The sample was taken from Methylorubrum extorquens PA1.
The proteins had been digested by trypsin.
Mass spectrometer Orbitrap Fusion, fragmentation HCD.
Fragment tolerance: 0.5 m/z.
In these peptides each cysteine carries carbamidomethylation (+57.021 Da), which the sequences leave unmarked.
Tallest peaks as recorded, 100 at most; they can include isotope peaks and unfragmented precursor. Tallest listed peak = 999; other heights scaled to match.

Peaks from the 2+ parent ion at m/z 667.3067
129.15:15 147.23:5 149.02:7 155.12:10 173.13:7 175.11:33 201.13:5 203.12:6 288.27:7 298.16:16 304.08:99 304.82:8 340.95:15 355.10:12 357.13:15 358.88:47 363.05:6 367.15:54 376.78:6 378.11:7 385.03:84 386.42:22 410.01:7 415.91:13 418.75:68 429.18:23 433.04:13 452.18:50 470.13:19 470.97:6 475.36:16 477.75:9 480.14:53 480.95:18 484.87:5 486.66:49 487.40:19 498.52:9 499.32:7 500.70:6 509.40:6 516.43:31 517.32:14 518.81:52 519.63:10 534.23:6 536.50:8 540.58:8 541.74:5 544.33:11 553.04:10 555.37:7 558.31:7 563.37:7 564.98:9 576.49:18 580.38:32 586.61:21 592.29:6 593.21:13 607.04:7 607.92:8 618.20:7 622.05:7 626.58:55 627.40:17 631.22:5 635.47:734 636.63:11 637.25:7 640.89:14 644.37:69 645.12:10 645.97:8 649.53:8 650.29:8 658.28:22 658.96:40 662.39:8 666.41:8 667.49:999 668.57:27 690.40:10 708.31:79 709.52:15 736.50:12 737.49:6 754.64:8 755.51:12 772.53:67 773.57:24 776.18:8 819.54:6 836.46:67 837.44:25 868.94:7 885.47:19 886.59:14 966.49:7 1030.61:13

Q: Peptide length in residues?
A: 11 residues.

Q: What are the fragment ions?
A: 175.11 is y1+ +R, 304.08 is y2+ +E, 580.38 is y4+ +M(ox)E, 708.31 is y5+ +Q, 836.46 is y6+ +K, 418.75 is y6++, 475.36 is y7++ +I, 518.81 is y8++ +S, 576.49 is y9++ +D, 298.16 is b3+ +(pyro)-QAD, 385.03 is b4+ +S, 367.15 is b4-H2O+, 480.14 is b5-H2O+, 357.13 is a4+, 658.28 is precursor-H2O++, 480.95 is b5-H2O+ isotope, 837.44 is y6+ isotope

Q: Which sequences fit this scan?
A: (pyro)-QADSIKQM(ox)EER (confident)

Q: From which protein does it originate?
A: Methanol dehydrogenase [cytochrome c] subunit 2 (mxaI, A0A2N9AL61), residues 62 to 72; number of other genes with the same peptide: 1.

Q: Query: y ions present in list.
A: y1, y2, y4, y5, y6, y7, y8 and y9.

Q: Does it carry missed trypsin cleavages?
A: The peptide has 1, after K6.

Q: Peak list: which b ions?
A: b3 and b4.